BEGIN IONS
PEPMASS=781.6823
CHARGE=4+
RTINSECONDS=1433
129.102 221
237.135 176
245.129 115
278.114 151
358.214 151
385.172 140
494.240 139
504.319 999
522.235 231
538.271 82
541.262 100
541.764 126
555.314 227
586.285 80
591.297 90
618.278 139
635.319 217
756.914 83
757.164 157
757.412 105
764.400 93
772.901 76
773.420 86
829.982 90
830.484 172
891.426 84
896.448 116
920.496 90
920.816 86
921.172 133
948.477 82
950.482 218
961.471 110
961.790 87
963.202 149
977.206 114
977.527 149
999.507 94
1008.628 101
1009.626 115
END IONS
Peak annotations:
963.202: y27^3+
756.914: y28^4+
237.135: b2
129.102: y1-H2O
757.164: y28^4+ 13C
757.412: y28^4+ 13C2
Matches: {"VHGGALALTHKSLHEDIVTQDDVSIRIAK": "tentative"}

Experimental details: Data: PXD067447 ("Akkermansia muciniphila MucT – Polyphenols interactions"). Biological source: Akkermansia muciniphila ATCC BAA-835. Enzymatic digestion was performed using trypsin. The measurements used Orbitrap Exploris 480 as the mass spectrometer and HCD for fragmentation.